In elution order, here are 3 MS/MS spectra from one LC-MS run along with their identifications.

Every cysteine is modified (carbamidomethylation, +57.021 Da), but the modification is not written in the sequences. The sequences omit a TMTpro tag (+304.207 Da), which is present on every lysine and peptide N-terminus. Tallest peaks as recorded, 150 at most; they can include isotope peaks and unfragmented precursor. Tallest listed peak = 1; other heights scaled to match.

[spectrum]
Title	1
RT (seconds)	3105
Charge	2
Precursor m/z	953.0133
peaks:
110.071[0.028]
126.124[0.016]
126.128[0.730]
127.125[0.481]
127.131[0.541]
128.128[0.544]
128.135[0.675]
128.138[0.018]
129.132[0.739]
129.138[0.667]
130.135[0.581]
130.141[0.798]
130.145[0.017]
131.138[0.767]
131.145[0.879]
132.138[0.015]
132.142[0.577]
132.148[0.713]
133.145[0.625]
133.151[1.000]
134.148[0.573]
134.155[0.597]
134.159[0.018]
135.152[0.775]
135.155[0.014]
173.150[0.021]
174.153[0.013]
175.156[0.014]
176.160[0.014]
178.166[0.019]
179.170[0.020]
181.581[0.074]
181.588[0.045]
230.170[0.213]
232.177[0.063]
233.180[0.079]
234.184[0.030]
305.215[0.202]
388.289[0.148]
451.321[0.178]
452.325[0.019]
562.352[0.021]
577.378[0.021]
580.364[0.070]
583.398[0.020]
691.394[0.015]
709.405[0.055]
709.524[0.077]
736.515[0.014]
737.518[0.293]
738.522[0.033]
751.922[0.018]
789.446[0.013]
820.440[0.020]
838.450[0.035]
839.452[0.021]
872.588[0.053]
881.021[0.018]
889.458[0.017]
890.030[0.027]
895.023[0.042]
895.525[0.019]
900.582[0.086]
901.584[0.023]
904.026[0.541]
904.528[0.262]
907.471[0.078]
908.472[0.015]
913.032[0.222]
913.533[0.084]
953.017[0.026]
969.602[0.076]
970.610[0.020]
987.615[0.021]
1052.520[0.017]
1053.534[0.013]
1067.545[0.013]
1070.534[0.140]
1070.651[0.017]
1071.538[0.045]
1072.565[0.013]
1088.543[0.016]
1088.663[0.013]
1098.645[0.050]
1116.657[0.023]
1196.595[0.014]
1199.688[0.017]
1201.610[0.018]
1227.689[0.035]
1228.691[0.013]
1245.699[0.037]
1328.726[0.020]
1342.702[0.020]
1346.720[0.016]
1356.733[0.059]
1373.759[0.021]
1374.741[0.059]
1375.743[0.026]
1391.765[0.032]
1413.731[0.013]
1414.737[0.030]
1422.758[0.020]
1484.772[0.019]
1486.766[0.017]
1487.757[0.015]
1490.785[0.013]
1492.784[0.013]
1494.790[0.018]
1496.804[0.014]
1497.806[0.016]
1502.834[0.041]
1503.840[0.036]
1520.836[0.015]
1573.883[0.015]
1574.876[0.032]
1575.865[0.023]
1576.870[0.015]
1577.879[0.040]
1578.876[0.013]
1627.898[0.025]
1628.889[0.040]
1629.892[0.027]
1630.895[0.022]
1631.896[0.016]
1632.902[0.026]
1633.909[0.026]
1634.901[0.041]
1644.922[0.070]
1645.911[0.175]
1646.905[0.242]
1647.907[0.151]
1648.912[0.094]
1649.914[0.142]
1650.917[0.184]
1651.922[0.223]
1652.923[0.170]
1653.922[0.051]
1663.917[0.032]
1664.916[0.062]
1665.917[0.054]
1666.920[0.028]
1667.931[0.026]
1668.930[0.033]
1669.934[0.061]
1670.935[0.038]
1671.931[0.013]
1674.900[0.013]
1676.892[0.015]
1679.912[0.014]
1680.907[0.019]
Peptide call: KYS(+79.97)EEEK (confidence 99%)
Modifications: phosphorylation on S3; Explained intensity: 78%; Protein match: EF-hand calcium-binding domain-containing protein, putative (PF3D7_1025000, Q8IJF4); Residues: 602-608; Precursor neutral mass: 1904.012 Da
Fragment assignments:
| m/z | ion |
|---|---|
| 126.12 | tag reporter |
| 126.13 | tag reporter |
| 127.13 | tag reporter |
| 127.13 | tag reporter |
| 128.13 | tag reporter |
| 128.14 | tag reporter |
| 128.14 | tag reporter |
| 129.13 | tag reporter |
| 129.14 | tag reporter |
| 130.14 | tag reporter |
| 130.14 | tag reporter |
| 130.15 | tag reporter |
| 131.14 | tag reporter |
| 131.15 | tag reporter |
| 132.14 | tag reporter |
| 132.14 | tag reporter |
| 132.15 | tag reporter |
| 133.15 | tag reporter |
| 133.15 | tag reporter |
| 134.15 | tag reporter |
| 134.16 | tag reporter |
| 134.16 | tag reporter |
| 135.15 | tag reporter |
| 135.16 | tag reporter |
| 305.22 | whole tag |
| 451.32 | y1 |
| 452.33 | y1 isotope |
| 562.35 | y2-H2O |
| 580.36 | y2 |
| 691.39 | y3-H2O |
| 709.41 | y3 |
| 709.52 | a1 |
| 737.52 | b1 |
| 738.52 | b1 isotope |
| 820.44 | y4-H2O |
| 838.45 | y4 |
| 839.45 | y4 isotope |
| 872.59 | a2 |
| 900.58 | b2 |
| 901.58 | b2 isotope |
| 904.03 | precursor-H3PO4++ |
| 904.53 | precursor-H3PO4++ isotope |
| 907.47 | y5-H3PO4 |
| 908.47 | y5-H3PO4 isotope |
| 953.02 | precursor++ |
| 969.60 | b3-H3PO4 |
| 970.61 | b3-H3PO4 isotope |
| 1070.53 | y6-H3PO4 |
| 1071.54 | y6-H3PO4 isotope |
| 1098.65 | b4-H3PO4 |
| 1227.69 | b5-H3PO4 |
| 1228.69 | b5-H3PO4 isotope |
| 1356.73 | b6-H3PO4 |

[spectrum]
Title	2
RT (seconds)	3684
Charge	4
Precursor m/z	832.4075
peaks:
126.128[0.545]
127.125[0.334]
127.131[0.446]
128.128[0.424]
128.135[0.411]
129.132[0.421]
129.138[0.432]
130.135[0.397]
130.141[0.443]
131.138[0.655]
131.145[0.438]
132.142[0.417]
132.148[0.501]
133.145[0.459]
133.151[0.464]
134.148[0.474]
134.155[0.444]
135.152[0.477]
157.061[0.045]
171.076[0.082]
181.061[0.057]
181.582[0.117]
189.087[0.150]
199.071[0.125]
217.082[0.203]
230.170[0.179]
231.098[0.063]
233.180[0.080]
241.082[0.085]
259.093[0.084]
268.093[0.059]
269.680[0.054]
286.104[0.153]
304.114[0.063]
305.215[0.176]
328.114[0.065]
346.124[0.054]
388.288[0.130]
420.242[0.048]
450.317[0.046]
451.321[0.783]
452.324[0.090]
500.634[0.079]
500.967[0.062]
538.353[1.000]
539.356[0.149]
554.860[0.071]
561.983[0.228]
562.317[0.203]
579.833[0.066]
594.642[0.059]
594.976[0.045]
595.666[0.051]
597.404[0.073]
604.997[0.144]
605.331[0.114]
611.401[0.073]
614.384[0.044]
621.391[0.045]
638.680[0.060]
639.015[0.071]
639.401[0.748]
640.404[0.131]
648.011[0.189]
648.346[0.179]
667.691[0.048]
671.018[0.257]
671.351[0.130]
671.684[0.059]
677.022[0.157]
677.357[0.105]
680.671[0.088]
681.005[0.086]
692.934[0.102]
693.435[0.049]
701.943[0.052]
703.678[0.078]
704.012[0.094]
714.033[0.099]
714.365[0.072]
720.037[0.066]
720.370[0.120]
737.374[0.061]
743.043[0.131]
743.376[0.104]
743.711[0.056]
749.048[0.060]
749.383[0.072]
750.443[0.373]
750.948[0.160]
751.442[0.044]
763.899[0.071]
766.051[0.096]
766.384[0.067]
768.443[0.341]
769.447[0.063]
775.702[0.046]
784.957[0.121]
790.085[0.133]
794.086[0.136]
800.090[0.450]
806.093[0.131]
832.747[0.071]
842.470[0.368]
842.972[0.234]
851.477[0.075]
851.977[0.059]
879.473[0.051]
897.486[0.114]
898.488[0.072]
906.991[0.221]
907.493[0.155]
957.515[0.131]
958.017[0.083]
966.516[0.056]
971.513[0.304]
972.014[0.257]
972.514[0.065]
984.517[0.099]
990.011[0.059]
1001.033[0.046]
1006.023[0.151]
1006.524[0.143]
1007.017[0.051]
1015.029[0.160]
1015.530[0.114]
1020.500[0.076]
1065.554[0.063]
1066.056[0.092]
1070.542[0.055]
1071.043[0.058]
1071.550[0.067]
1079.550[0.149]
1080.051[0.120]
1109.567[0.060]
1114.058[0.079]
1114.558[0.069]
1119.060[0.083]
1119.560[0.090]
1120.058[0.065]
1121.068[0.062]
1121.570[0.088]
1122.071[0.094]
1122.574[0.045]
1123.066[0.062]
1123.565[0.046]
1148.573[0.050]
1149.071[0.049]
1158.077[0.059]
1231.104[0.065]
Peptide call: KRTNIYDS(+79.97)DEESESSEETSK (confidence 99%)
Modifications: phosphorylation on S8; Explained intensity: 70%; Protein match: MSP7-like protein (PF3D7_1334500, Q8IDY3); Residues: 296-315; Precursor neutral mass: 3325.601 Da
Fragment assignments:
| m/z | ion |
|---|---|
| 126.13 | tag reporter |
| 127.13 | tag reporter |
| 127.13 | tag reporter |
| 128.13 | tag reporter |
| 128.14 | tag reporter |
| 129.13 | tag reporter |
| 129.14 | tag reporter |
| 130.14 | tag reporter |
| 130.14 | tag reporter |
| 131.14 | tag reporter |
| 131.15 | tag reporter |
| 132.14 | tag reporter |
| 132.15 | tag reporter |
| 133.15 | tag reporter |
| 133.15 | tag reporter |
| 134.15 | tag reporter |
| 134.16 | tag reporter |
| 135.15 | tag reporter |
| 171.08 | TS-H2O internal |
| 189.09 | TS internal |
| 199.07 | ES-H2O internal |
| 217.08 | ES internal |
| 231.10 | ET internal |
| 241.08 | EE-H2O internal |
| 259.09 | EE internal |
| 269.68 | y2++ |
| 286.10 | SES-H2O internal |
| 304.11 | SES internal |
| 305.22 | whole tag |
| 328.11 | EES-H2O internal |
| 346.12 | EES internal |
| 451.32 | y1 |
| 452.32 | y1 isotope |
| 500.63 | b7+++ |
| 500.97 | b7+++ isotope |
| 538.35 | y2 |
| 539.36 | y2 isotope |
| 554.86 | b4++ |
| 594.64 | b9+++ |
| 594.98 | b9+++ isotope |
| 611.40 | b5++ |
| 621.39 | y3-H2O |
| 639.40 | y3 |
| 640.40 | y3 isotope |
| 680.67 | b11+++ |
| 681.01 | b11+++ isotope |
| 692.93 | b6++ |
| 693.44 | b6++ isotope |
| 750.44 | b7++ |
| 750.95 | b7++ isotope |
| 768.44 | y4 |
| 769.45 | y4 isotope |
| 784.96 | b8-H3PO4++ |
| 842.47 | b9-H3PO4++ |
| 842.97 | b9-H3PO4++ isotope |
| 879.47 | y5-H2O |
| 897.49 | y5 |
| 898.49 | y5 isotope |
| 906.99 | b10-H3PO4++ |
| 907.49 | b10-H3PO4++ isotope |
| 966.52 | y6-H2O |
| 971.51 | b11-H3PO4++ |
| 972.01 | b11-H3PO4++ isotope |
| 972.51 | b11-H3PO4++ 2nd isotope |
| 984.52 | y6 |
| 1015.03 | b12-H3PO4++ |
| 1015.53 | b12-H3PO4++ isotope |
| 1020.50 | b11++ |
| 1079.55 | b13-H3PO4++ |
| 1080.05 | b13-H3PO4++ isotope |
| 1231.10 | b16-H3PO4++ |

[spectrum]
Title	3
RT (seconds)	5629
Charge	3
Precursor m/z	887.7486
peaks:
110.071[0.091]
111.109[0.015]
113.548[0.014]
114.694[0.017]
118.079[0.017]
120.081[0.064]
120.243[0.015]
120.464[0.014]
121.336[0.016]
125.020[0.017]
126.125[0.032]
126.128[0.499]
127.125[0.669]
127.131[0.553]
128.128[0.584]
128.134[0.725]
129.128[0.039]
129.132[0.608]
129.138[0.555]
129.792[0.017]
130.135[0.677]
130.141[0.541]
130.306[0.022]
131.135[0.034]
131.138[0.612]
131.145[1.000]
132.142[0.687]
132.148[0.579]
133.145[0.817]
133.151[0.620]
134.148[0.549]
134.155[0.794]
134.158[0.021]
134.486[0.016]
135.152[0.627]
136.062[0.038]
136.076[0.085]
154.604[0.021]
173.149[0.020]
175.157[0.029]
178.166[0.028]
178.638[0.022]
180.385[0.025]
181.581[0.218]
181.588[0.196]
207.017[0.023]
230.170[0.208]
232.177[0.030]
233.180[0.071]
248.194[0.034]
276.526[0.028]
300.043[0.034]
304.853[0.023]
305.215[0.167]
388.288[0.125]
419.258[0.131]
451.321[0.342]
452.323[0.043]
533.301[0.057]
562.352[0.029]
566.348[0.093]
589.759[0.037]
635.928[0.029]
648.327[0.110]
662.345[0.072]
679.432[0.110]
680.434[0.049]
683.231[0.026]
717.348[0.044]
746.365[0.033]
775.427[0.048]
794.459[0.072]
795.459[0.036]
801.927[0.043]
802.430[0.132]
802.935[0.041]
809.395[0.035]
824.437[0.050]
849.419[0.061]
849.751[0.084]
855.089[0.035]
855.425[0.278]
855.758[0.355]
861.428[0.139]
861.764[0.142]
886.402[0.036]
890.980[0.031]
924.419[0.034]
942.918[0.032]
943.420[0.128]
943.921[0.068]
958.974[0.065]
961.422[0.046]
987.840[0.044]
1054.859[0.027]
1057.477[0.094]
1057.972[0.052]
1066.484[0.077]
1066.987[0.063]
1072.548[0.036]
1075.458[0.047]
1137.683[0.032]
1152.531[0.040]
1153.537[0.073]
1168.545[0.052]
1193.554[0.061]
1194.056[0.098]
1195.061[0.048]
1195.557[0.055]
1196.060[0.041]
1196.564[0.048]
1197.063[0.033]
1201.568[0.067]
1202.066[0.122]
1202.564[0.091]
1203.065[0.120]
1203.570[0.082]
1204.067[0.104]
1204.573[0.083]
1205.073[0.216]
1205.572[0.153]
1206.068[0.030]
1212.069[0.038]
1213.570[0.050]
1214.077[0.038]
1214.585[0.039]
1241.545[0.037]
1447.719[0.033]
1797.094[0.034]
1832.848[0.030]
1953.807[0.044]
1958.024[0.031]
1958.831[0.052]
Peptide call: NNDS(+79.97)EDNFLRYDDIDK (confidence 99%)
Modifications: phosphorylation on S4; Explained intensity: 70%; Protein match: SAYSvFN domain-containing protein, putative (PF3D7_0825300, Q8IB87); Residues: 95-110; Precursor neutral mass: 2660.224 Da
Fragment assignments:
| m/z | ion |
|---|---|
| 120.08 | imm(F) |
| 126.13 | tag reporter |
| 126.13 | tag reporter |
| 127.13 | tag reporter |
| 127.13 | tag reporter |
| 128.13 | tag reporter |
| 128.13 | tag reporter |
| 129.13 | tag reporter |
| 129.13 | tag reporter |
| 129.14 | tag reporter |
| 130.14 | tag reporter |
| 130.14 | tag reporter |
| 131.14 | tag reporter |
| 131.14 | tag reporter |
| 131.15 | tag reporter |
| 132.14 | tag reporter |
| 132.15 | tag reporter |
| 133.15 | tag reporter |
| 133.15 | tag reporter |
| 134.15 | tag reporter |
| 134.16 | tag reporter |
| 134.16 | tag reporter |
| 135.15 | tag reporter |
| 136.08 | imm(Y) |
| 305.22 | whole tag |
| 419.26 | b1 |
| 451.32 | y1 |
| 452.32 | y1 isotope |
| 533.30 | b2 |
| 566.35 | y2 |
| 648.33 | b3 |
| 679.43 | y3 |
| 680.43 | y3 isotope |
| 717.35 | b4-H3PO4 |
| 746.37 | b10-H3PO4++ |
| 794.46 | y4 |
| 795.46 | y4 isotope |
| 801.93 | y10++ |
| 855.09 | precursor-H3PO4+++ |
| 942.92 | b13-H3PO4++ |
| 961.42 | b6-H3PO4 |
| 1072.55 | y6 |
| 1075.46 | b7-H3PO4 |

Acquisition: Material from Plasmodium falciparum 3D7 was analysed. The study examines how stimulation loop phosphorylation (T695) and cGMP binding regulate the Plasmodium falciparum cGMP-dependent protein kinase PKG during egress. Schizonts from a PKG-GFP control line and rapamycin-treated T695A and T695E mutant lines were synchronised with compound 2, released for 15 minutes, and profiled by TMTpro 18-plex phosphoproteomics. All conditions are mixed in each run. Sample details: strain: 3D7; material: schizonts; treatment: compound 2 for 2 h then washout for 15 min; extract: phosphopeptides (SMOAC TiO2 and Fe-NTA), high pH reversed-phase fraction; tmt mix: PKG-GFP control, pkg T695A and pkg T695E lines (rapamycin treated), 3 biological x 2 technical replicates; fraction: 4. The protease used was trypsin. These are HCD spectra acquired on Orbitrap Eclipse.